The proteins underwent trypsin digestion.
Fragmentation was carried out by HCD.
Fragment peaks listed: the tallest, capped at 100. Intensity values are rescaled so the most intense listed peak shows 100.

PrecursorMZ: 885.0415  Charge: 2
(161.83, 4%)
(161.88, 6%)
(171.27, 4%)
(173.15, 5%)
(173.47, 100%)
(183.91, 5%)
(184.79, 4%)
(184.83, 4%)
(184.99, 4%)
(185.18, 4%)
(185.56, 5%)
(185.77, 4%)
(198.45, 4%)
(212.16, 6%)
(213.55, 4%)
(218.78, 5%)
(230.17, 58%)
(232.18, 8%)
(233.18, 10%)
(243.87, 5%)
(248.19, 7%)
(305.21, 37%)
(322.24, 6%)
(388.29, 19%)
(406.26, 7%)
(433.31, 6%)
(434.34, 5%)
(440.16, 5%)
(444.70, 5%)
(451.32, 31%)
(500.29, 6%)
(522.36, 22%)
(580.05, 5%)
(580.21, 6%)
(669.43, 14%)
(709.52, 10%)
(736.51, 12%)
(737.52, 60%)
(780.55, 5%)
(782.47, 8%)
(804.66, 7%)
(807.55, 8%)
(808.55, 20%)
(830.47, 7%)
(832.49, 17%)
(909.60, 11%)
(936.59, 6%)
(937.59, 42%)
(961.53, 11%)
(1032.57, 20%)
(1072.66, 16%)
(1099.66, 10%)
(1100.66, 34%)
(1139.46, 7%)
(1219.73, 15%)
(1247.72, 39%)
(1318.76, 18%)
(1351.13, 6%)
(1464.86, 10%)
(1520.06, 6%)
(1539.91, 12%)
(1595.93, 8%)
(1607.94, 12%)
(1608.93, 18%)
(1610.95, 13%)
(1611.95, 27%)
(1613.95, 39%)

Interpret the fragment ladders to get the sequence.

The precursor's neutral mass is 1768.068 Da, given m/z 885.0415 and charge 2+.

We read the y series from the C-terminus, starting from water plus a proton (19.018):
y1 451.32: +432.30 = K(+304.21)
y2 522.36: +71.04 = A
y3 669.43: +147.07 = F
y4 832.49: +163.06 = Y
y5 961.53: +129.04 = E
y6 1032.57: +71.04 = A
What is left from the last y ion to MH+: 736.51 = K(+304.21) with the terminal +304.21

b ions, from the N-terminus, starting at a proton (1.007):
b1 737.52: +736.51 = K(+304.21) with the terminal +304.21
b2 808.55: +71.03 = A
b3 937.59: +129.04 = E
b4 1100.66: +163.07 = Y
b5 1247.72: +147.06 = F
b6 1318.76: +71.04 = A
Gap from the last b ion to MH+ - H2O: 432.31 = K(+304.21)

The matching peptide is (itraq8)-K(itraq8)AEYFAK(itraq8); 1768.065 Da is its calculated mass.

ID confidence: 99%
Fragment ions:
737.52	b1
937.59	b3
1247.72	b5
305.21	cleaved tag
1100.66	b4
451.32	y1
522.36	y2
1032.57	y6
808.55	b2
1318.76	b6
832.49	y4
1072.66	a4
1219.73	a5
669.43	y3
961.53	y5
909.60	a3
709.52	a1
433.31	y1-H2O
780.55	a2